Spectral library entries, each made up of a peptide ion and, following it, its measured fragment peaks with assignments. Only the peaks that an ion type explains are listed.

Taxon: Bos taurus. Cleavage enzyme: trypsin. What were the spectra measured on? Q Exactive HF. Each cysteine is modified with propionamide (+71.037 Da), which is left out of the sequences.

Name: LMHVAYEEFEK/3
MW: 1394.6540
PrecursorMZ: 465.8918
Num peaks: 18
102.0551 49 imm(E)
110.0714 37 imm(H)
120.0807 47 imm(F)
129.1020 30 y1-H2O
130.0861 19 y1-NH3
136.0755 100 imm(Y)
147.1123 39 y1
258.1453 17 y2-H2O
276.1548 18 y2
368.1745 15 int. MHV
382.1898 28 b3
423.2218 26 y3
481.2573 14 b4
534.2564 12 y4-H2O
663.2985 14 y5-H2O
681.3087 23 y5
844.3755 17 y6
1014.4797 12 y8
ID confidence: 99%

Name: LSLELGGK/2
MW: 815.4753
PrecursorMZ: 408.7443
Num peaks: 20
84.0810 2 imm(K-NH3)
86.0966 100 imm(L/I)
129.1023 3 y1-H2O
147.1121 3 y1
173.1281 20 a2
183.1125 1 b2-H2O
186.1238 1 y2-H2O
201.1229 13 b2
204.1335 4 y2
215.1389 3 int. LE-CO
243.1326 4 int. LE
261.1551 10 y3
296.1970 1 b3-H2O
330.1645 3 int. SLE
374.2390 13 y4
485.2706 3 y5-H2O
503.2812 7 y5
616.3641 17 y6
685.3855 2 y7-H2O
703.3953 19 y7
ID confidence: 99%